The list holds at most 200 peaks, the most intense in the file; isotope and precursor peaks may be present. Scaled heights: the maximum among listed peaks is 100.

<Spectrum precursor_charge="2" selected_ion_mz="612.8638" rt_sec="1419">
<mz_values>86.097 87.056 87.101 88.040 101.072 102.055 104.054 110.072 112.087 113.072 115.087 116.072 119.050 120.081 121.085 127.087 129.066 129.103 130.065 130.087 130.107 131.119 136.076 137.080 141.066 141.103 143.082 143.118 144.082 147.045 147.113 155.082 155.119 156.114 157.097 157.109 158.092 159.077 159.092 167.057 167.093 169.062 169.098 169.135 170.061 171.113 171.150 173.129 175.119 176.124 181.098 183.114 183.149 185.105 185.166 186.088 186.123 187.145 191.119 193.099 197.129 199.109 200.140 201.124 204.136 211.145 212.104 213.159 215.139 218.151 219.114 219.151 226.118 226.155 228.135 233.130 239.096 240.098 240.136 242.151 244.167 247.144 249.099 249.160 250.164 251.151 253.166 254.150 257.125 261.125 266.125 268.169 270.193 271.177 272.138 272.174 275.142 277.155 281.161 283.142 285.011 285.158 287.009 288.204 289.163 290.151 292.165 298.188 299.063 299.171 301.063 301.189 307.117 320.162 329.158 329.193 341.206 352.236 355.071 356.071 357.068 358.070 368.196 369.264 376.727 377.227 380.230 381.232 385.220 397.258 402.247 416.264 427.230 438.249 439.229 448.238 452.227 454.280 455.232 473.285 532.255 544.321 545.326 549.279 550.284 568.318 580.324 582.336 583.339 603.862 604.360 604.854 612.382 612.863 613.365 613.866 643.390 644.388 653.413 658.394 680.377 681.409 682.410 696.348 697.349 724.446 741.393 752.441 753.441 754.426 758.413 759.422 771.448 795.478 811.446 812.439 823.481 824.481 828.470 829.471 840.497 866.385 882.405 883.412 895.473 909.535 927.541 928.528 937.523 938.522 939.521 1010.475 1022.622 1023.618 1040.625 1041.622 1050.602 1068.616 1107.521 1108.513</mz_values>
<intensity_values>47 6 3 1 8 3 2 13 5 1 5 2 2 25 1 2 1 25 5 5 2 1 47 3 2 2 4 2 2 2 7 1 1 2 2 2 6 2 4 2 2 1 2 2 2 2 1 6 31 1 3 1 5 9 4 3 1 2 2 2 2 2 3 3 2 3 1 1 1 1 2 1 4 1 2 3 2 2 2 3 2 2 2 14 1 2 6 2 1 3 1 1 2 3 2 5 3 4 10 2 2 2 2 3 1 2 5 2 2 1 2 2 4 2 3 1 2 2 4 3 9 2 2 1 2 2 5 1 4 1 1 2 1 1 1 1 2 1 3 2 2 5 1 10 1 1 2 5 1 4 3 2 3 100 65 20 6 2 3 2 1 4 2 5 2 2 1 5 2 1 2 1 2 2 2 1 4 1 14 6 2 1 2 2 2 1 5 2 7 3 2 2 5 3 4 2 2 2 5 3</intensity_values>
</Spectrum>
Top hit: [+27.9949]-RLVGQVAANLR (90%)
Calculated mass: 1223.7099 Da
Error: +2.6 ppm
Protein match: Large ribosomal subunit protein uL6 (rplF, A0A0K2G9V7)
Residues: 139-149
Organism: Nitrospira moscoviensis
Peak identities: [(86.097, "immonium L/I"), (87.056, "immonium N"), (87.101, "immonium L/I isotope"), (101.072, "immonium Q"), (112.087, "immonium R-NH3"), (157.109, "a1"), (158.092, "y1-NH3"), (175.119, "y1"), (176.124, "y1 isotope"), (185.105, "b1"), (242.151, "VAA internal"), (257.125, "AAN internal"), (270.193, "a2"), (271.177, "y2-NH3"), (281.161, "b2-NH3"), (285.158, "VGQ internal"), (288.204, "y2"), (298.188, "b2"), (299.171, "QVA internal"), (341.206, "b6^2"), (369.264, "a3"), (376.727, "b7^2"), (377.227, "b7^2 isotope"), (380.230, "b3-NH3"), (381.232, "b3-NH3 isotope"), (385.220, "y3-NH3"), (397.258, "b3"), (402.247, "y3"), (454.280, "b4"), (473.285, "y4"), (544.321, "y5"), (545.326, "y5 isotope"), (582.336, "b5"), (583.339, "b5 isotope"), (603.862, "precursor-H2O^2"), (604.360, "precursor-H2O^2 isotope"), (612.863, "precursor^2"), (613.365, "precursor^2 isotope"), (613.866, "precursor^2 2nd isotope"), (643.390, "y6"), (644.388, "y6 isotope"), (653.413, "a6"), (681.409, "b6"), (682.410, "b6 isotope"), (724.446, "a7"), (752.441, "b7"), (753.441, "b7 isotope"), (754.426, "y7-NH3"), (771.448, "y7"), (811.446, "y8-NH3"), (823.481, "b8"), (824.481, "b8 isotope"), (828.470, "y8"), (829.471, "y8 isotope"), (909.535, "a9"), (927.541, "y9"), (937.523, "b9"), (938.522, "b9 isotope"), (939.521, "b9 2nd isotope"), (1040.625, "y10"), (1041.622, "y10 isotope"), (1050.602, "b10")]

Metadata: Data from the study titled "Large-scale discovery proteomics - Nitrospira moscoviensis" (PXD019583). Derived from Nitrospira moscoviensis. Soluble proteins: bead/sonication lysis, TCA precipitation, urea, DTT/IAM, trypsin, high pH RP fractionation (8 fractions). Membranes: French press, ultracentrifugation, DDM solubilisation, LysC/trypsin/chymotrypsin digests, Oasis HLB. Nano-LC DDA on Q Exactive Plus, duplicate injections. The sample: strain: M-1; genome: NZ_CP011801.1; material: cells; medium: NOB mineral salts medium with nitrite; setting: membrane bioreactor, steady state; extract: membrane protein fraction (DDM solubilised). Digestion enzyme: trypsin.